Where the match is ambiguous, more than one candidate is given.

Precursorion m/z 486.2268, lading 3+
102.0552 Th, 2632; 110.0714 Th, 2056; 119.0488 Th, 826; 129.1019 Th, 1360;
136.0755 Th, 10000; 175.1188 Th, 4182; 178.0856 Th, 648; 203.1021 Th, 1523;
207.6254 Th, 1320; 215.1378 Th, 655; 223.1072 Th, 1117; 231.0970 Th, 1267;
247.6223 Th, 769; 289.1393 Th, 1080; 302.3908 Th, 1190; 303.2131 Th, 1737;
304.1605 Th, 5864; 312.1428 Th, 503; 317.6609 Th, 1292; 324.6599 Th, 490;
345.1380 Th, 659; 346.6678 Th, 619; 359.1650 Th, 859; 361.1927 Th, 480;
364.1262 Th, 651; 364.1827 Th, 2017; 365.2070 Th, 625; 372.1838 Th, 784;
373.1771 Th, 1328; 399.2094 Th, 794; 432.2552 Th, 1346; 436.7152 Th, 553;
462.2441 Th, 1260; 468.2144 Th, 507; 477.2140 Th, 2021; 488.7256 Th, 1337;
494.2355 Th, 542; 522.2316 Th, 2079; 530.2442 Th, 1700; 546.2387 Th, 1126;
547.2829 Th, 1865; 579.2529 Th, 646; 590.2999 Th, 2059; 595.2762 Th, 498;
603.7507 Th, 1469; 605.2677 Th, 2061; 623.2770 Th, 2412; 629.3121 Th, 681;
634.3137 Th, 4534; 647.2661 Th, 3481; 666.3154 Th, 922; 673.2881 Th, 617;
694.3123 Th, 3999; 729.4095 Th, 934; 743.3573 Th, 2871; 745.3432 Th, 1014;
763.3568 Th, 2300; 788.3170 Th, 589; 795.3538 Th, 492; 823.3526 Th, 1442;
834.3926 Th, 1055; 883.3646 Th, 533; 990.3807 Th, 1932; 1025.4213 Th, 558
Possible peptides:
#1 SRDYTAESDEKR 99%
Modifications: none; Formula: C58H93N19O25; Calculated monoisotopic mass: 1455.6590 Da; Matched intensity: 51%; Measured neutral mass: 1455.659 Da
Fragment ions:
175.1188 y1 +R
303.2131 y2 +K
432.2552 y3 +E
547.2829 y4 +D
634.3137 y5 +S
317.6609 y5(2+)
763.3568 y6 +E
834.3926 y7 +A
359.1650 b3 +SRD
522.2316 b4 +Y
623.2770 b5 +T
312.1428 b5(2+)
694.3123 b6 +A
823.3526 b7 +E
1025.4213 b9 +SD
207.6254 y3-H2O(2+)
745.3432 y6-H2O
373.1771 y6-H2O(2+)
605.2677 b5-H2O
494.2355 a4
595.2762 a5
666.3154 a6
795.3538 a7
102.0552 imm(E)
136.0755 imm(Y)

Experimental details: Species listed for the study: Mus musculus and Rattus norvegicus. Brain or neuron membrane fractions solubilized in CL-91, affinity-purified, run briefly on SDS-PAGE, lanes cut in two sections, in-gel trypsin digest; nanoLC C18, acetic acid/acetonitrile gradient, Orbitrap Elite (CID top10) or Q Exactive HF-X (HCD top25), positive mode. Sample conditions: material: brain membrane fraction; treatment: none (input membranes); method: Q Exactive HF-X, HCD top25. Proteolysis: trypsin. MS2 fragmentation method: HCD.